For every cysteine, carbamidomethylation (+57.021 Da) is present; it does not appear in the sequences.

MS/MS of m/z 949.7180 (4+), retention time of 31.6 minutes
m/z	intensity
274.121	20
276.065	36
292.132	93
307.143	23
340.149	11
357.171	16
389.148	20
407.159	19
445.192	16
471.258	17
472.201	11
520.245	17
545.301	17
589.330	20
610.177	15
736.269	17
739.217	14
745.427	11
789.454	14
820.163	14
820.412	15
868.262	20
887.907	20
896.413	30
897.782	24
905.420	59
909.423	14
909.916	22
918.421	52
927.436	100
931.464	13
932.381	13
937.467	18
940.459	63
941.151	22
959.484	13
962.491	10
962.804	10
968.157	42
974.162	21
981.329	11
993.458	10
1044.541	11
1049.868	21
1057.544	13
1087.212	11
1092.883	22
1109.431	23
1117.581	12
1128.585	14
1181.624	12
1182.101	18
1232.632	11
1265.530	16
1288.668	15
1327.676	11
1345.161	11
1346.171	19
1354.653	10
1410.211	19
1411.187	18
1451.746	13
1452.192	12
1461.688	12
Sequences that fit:
- TIDDLEEKLAQAKEENVGLHQTLDQTLNELN(deam)CI - probable
Mods: deamidation on N31; Precursor mass error: -2.4 ppm; Bond coverage: 13 of 32; Protein: Tropomyosin alpha-4 chain (TPM4, P67936); Position in protein: 216-248; Organism: Homo sapiens; Precursor neutral mass: 3794.843 Da; Order not shown by the fragments: T1-D4, L5-L9, Q11-A12, K13-H20, Q21-L23, L27-N28, C32-I33
Assignments:
274.12 → y2-18
292.13 → y2
389.15 → y3-18
407.16 → y3
445.19 → b4
520.25 → y4
897.78 → b24^3
927.44 → b8-17
940.46 → b25^3
974.16 → b26^3
1049.87 → b28^3
1057.54 → b9
1092.88 → b29^3
1117.58 → b20^2
1128.59 → b10
1288.67 → b23^2
1327.68 → b12
1346.17 → b24^2
1410.21 → b25^2
1451.75 → b26-18^2

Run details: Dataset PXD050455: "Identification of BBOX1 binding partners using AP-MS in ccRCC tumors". The analysed material came from Homo sapiens. Conditions of this sample: material: cell-derived xenograft tumor; extract: HA-agarose immunoprecipitate, tryptic digest. The protein sample was treated with trypsin for digestion. Fragment spectra were generated by HCD and measured on Q Exactive HF.